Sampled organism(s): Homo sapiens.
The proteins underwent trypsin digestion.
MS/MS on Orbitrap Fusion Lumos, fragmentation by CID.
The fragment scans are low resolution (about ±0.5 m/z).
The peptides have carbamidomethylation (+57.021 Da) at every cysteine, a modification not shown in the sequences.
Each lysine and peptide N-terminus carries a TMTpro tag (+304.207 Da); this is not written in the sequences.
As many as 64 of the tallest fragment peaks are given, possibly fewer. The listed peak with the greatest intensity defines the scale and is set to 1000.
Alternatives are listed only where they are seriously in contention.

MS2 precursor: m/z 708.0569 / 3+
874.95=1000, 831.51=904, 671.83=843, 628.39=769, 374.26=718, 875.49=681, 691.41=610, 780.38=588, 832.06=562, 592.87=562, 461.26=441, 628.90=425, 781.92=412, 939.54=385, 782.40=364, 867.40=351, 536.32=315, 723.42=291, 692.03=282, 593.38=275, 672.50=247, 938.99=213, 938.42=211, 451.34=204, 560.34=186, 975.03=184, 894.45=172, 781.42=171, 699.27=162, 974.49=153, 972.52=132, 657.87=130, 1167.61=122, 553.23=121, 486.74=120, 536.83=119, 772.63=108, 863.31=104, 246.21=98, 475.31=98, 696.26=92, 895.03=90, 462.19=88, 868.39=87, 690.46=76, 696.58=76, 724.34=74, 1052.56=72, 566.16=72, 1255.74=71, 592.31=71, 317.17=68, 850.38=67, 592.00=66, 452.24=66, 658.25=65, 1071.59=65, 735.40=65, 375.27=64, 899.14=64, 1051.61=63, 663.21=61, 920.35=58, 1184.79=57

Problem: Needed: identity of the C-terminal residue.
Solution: Arginine (R)

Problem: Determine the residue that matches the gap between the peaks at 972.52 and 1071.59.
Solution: A difference of 99.07 is observed; it matches valine (V), residue mass 99.07.

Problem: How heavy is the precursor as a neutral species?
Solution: Applying (m/z − 1.00728) × 3 yields 2121.149 Da.

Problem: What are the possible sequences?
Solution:
  AVPVWDVLASGYVSGAAR, 0.99

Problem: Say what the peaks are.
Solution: 246.21 (y2+) | 317.17 (y3+) | 374.26 (y4+) | 461.26 (y5+) | 560.34 (y6+) | 723.42 (y7+) | 780.38 (y8+) | 867.40 (y9+) | 938.42 (y10+) | 1051.61 (y11+) | 475.31 (b2+) | 972.52 (b6+) | 1071.59 (b7+) | 1184.79 (b8+) | 592.87 (b8++) | 1255.74 (b9+) | 628.39 (b9++) | 671.83 (b10++) | 781.92 (b12++) | 831.51 (b13++) | 874.95 (b14++) | 938.99 (b16++) | 974.49 (b17++) | 850.38 (y9-NH3+) | 691.41 (b11-H2O++) | 894.45 (b15-H2O++) | 375.27 (y4+ M+1) | 462.19 (y5+ M+1) | 724.34 (y7+ M+1) | 781.42 (y8+ M+1) | 868.39 (y9+ M+1)